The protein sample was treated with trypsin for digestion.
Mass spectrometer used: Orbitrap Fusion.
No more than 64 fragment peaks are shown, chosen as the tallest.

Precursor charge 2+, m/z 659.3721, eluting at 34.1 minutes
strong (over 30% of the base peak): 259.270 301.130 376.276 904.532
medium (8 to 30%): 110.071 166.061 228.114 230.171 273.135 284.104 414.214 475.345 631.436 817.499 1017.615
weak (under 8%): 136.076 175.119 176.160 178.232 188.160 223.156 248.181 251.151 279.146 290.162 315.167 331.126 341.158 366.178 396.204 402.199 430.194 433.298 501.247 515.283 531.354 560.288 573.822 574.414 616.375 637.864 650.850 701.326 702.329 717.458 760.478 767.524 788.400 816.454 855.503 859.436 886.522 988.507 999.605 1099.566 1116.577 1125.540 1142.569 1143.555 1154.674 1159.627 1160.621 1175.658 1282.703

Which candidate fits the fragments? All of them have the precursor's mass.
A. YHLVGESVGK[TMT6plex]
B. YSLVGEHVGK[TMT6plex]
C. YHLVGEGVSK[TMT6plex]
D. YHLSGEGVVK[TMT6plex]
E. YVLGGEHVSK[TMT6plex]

D: YHLSGEGVVK[TMT6plex].

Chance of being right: 99%
Interpreted peaks: 376.28 = y1, 475.35 = y2, 574.41 = y3, 631.44 = y4, 760.48 = y5, 817.50 = y6, 904.53 = y7, 1017.62 = y8, 1154.67 = y9, 301.13 = b2, 414.21 = b3, 501.25 = b4, 886.52 = y7-H2O, 999.61 = y8-H2O, 396.20 = b3-H2O, 273.14 = a2, 223.16 = int(HL-CO), 251.15 = int(HL), 331.13 = int(SGEG), 110.07 = Imm-H, 136.08 = Imm-Y, 230.17 = intact tag